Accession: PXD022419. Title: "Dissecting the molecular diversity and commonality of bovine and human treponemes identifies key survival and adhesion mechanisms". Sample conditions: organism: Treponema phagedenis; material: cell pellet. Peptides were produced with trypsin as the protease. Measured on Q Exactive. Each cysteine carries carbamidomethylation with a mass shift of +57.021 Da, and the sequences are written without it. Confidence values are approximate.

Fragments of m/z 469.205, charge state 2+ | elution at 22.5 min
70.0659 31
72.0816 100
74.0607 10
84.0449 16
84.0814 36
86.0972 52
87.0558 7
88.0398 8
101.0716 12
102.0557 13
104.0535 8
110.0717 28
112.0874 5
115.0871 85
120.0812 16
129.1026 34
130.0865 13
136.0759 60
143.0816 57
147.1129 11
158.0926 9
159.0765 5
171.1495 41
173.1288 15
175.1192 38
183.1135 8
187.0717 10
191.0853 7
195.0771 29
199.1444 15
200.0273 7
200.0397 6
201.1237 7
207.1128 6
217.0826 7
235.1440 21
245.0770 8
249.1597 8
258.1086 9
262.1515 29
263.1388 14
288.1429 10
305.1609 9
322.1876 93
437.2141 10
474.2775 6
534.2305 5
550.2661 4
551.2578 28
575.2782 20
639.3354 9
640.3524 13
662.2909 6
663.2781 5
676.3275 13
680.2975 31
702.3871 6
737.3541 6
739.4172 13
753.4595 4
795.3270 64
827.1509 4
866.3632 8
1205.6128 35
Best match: AADENDFR
Certainty: very high
Runners-up: none
Modifications: none | Calculated mass: 936.3937 Da | Intensity explained: 40% | Source protein: RNA polymerase sigma factor (FUT82_03960, A0A0B7GUT9) | Position in protein: 10-17 | Order not shown by the fragments: none
Assignments:
* 84.0449 = Imm-E-18
* 87.0558 = Imm-N
* 88.0398 = Imm-D
* 102.0557 = Imm-E
* 112.0874 = Imm-R-17
* 115.0871 = a2
* 120.0812 = Imm-F
* 143.0816 = b2
* 158.0926 = y1-17
* 175.1192 = y1
* 258.1086 = b3
* 305.1609 = y2-17
* 322.1876 = y2
* 437.2141 = y3
* 534.2305 = y4-17
* 551.2578 = y4
* 662.2909 = y5-18
* 663.2781 = y5-17
* 680.2975 = y5
* 795.3270 = y6
* 866.3632 = y7